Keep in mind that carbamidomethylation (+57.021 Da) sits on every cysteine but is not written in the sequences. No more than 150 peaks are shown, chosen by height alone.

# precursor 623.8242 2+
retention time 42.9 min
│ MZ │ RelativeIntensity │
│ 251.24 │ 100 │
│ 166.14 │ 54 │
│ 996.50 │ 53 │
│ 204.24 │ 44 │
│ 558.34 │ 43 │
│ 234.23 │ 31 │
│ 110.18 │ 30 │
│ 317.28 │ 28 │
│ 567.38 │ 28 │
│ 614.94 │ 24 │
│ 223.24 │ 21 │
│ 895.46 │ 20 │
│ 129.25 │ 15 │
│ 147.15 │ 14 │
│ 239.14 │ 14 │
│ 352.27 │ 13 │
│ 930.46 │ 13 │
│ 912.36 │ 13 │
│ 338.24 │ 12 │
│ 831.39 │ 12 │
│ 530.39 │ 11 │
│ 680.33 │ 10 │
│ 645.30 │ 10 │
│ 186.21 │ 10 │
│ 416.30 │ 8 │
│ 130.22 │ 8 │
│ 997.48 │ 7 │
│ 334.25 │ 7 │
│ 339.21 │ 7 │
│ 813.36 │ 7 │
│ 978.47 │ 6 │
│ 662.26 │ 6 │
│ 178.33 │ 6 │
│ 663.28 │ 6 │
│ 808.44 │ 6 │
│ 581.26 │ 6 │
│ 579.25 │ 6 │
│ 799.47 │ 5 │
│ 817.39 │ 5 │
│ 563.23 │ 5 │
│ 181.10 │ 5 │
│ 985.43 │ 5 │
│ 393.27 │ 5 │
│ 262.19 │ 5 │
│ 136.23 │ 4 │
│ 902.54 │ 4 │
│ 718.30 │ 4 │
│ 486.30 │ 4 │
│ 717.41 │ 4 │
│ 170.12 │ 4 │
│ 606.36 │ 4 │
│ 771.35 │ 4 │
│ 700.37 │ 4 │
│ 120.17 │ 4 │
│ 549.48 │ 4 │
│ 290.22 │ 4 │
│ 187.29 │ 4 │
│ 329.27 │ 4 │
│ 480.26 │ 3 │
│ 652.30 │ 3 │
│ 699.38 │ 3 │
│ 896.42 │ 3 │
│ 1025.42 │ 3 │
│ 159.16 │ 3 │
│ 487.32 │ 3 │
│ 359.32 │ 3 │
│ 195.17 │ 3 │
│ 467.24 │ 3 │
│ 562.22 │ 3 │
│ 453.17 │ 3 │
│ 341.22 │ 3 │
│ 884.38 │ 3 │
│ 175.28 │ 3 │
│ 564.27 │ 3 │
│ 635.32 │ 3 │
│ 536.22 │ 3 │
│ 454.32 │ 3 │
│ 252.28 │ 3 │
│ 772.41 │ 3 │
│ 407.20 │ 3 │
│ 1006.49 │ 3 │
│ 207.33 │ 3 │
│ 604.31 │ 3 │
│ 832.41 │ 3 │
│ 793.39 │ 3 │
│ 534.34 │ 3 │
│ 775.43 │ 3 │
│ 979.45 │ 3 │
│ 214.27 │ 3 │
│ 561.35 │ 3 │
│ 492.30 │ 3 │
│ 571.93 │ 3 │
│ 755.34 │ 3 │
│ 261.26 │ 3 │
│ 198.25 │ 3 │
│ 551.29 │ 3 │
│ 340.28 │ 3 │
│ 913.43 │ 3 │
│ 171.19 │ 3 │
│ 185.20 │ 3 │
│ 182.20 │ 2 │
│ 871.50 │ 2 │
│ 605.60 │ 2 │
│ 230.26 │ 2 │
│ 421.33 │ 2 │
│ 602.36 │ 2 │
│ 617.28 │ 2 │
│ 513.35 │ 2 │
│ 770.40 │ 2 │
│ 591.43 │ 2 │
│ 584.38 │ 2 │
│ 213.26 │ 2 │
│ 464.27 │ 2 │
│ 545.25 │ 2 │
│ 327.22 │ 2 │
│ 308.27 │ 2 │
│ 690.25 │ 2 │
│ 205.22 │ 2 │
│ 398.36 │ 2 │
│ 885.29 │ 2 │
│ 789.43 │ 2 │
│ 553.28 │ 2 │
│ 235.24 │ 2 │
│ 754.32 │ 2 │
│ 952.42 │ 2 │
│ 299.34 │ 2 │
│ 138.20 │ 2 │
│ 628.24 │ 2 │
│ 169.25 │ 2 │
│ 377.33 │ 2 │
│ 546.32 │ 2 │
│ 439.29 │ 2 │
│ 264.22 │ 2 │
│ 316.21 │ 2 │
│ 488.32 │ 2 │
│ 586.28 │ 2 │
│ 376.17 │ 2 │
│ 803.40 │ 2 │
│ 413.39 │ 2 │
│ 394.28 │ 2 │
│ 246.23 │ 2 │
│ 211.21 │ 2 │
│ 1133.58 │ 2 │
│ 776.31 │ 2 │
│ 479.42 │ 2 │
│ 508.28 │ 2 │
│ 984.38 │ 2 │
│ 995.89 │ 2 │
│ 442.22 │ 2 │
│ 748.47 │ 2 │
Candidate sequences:
* IHTSYDNVLGK, probability 99%
Modified residues: none
Molecular formula: C55H87N15O18
Calculated monoisotopic mass: 1245.6354 Da
Precursor mass error: -1.2 ppm
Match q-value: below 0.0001
Neutral mass: 1245.634 Da
Order taken from the database: none
Fragment assignments:
147.15 → y1
204.24 → y2
317.28 → y3
416.30 → y4
530.39 → y5
645.30 → y6
808.44 → y7
895.46 → y8
996.50 → y9
567.38 → y10(2+)
251.24 → b2
352.27 → b3
439.29 → b4
602.36 → b5
717.41 → b6
831.39 → b7
930.46 → b8
129.25 → y1-H2O
186.21 → y2-H2O
558.34 → y10-H2O(2+)
334.25 → b3-H2O
421.33 → b4-H2O
584.38 → b5-H2O
699.38 → b6-H2O
813.36 → b7-H2O
912.36 → b8-H2O
223.24 → a2
614.94 → p-H2O(2+)
110.18 → imm H
832.41 → b7 13C
896.42 → y8 13C
997.48 → y9 13C

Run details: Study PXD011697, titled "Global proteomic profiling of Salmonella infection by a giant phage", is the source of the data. In terms of species, the sample is from Salmonella phage SPN3US. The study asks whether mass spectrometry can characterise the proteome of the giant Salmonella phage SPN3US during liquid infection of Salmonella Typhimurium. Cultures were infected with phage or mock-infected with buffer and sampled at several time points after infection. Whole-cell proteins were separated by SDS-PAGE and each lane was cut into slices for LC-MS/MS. Recorded for this sample: material: cells; medium: M9CA medium with glucose. enzyme=trypsin. Acquisition was done on Orbitrap Fusion Lumos. The fragment scans are low resolution (about ±0.5 m/z).